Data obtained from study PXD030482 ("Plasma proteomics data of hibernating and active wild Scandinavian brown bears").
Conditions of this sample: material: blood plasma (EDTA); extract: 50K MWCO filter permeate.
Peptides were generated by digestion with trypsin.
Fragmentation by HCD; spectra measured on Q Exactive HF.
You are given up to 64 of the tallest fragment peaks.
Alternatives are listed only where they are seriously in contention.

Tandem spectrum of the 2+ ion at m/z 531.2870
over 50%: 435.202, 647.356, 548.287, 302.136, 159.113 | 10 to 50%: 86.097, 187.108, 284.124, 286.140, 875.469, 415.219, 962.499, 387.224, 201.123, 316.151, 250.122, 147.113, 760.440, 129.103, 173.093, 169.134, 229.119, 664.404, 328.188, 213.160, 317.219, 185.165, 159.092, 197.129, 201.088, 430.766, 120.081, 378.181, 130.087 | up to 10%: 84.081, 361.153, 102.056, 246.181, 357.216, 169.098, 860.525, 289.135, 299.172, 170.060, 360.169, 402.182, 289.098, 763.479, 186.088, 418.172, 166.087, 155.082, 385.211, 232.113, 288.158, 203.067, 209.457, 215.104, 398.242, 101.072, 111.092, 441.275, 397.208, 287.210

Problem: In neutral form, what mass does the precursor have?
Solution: Taking the proton mass 1.00728 off the m/z and then multiplying by 2 gives 1060.559 Da.

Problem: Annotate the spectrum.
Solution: 84.081 immonium K-NH3, 86.097 immonium L/I, 101.072 immonium Q, 129.103 y1-H2O, 130.087 y1-NH3, 147.113 y1, 159.113 a2, 169.098 b2-H2O, 185.165 internal IV-CO, 186.088 internal GQ, 187.108 b2, 201.123 internal DI-CO, 203.067 internal SD, 213.160 internal IV, 229.119 internal DI, 232.113 y2-H2O, 250.122 y2, 284.124 b3-H2O, 289.098 internal GQC, 299.172 internal IGQ, 302.136 b3, 316.151 internal SDI, 328.188 internal DIV, 360.169 y3-H2O, 361.153 y3-NH3, 378.181 y3, 387.224 a4, 397.208 b4-H2O, 398.242 internal VIGQ, 402.182 internal IGQC, 415.219 b4, 418.172 y4-NH3, 435.202 y4, 441.275 internal DIVI, 548.287 y5, 647.356 y6, 760.440 y7, 875.469 y8, 962.499 y9

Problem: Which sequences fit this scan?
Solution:
  VSDIVIGQCK, 0.99

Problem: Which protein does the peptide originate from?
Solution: Histidine-rich glycoprotein (HRG, A0A452RLF2, Ursus americanus), residues 100 to 109; it is shared, with other genes numbering 1.

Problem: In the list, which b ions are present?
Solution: b2, b3 and b4.